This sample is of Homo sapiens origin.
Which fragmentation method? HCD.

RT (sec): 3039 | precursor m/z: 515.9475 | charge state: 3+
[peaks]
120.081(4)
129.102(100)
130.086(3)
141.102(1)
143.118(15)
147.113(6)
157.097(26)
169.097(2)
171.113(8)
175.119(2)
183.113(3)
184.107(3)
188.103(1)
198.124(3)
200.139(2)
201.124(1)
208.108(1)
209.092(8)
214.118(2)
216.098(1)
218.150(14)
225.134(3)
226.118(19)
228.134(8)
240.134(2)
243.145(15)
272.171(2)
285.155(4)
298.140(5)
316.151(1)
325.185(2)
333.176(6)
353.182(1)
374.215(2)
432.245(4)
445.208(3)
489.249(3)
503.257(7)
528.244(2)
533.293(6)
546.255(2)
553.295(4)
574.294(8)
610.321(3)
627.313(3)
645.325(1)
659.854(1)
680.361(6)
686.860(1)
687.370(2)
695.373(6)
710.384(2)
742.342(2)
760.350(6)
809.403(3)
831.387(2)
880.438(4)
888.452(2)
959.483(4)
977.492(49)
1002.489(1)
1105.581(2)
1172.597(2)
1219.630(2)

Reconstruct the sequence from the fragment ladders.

A precursor at m/z 515.9475 with charge 3+ means a neutral mass of 1544.821 Da.

Starting from water plus a proton (19.018), the y series reads from the C-terminus:
y1 147.113: +128.095 = K
y2 218.150: +71.037 = A
y3 333.176: +115.026 = D
y4 432.245: +99.069 = V
y5 533.293: +101.048 = T
y6 680.361: +147.068 = F
y7 809.403: +129.042 = E
y8 880.438: +71.035 = A
y9 977.492: +97.054 = P
y10 1105.581: +128.089 = K
y11 1219.630: +114.049 = N
Between the last y ion and the whole peptide (MH+): 326.20 = an unread stretch

b series, read from the N-terminus, beginning at a proton (1.007):
b? 157.097: +156.090 = a gap that fits R, or G + V (order open)
b? 228.134: +71.037 = A

The complement of y 1219.630 lies 99.07 from b 228.134: V

Combined: [gap 156.090]AVNKPAEFTVDAK. These steps give only the mass of each gap.

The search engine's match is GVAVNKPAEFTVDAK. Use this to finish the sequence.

156.090 = GV (calculated 156.090)
Peptide mass: 1544.820 Da (calculated).

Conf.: 99%
Explained peaks: 147.113 y1 | 218.150 y2 | 333.176 y3 | 432.245 y4 | 533.293 y5 | 680.361 y6 | 809.403 y7 | 880.438 y8 | 977.492 y9 | 489.249 y9^2 | 1105.581 y10 | 553.295 y10^2 | 1219.630 y11 | 610.321 y11^2 | 659.854 y12^2 | 695.373 y13^2 | 157.097 b2 | 228.134 b3 | 130.086 y1-NH3 | 201.124 y2-NH3 | 316.151 y3-NH3 | 959.483 y9-H2O | 686.860 y13-NH3^2 | 325.185 b7-NH3^2 | 129.102 a2 | 200.139 a3 | 141.102 int(PA-CO) | 143.118 int(VA-CO) | 169.097 int(PA) | 171.113 int(VA) | 214.118 int(VN) | 243.145 int(NK) | 285.155 int(AVN) | 298.140 int(PAE) | 445.208 int(PAEF) | 546.255 int(PAEFT) | 645.325 int(PAEFTV) | 120.081 F immonium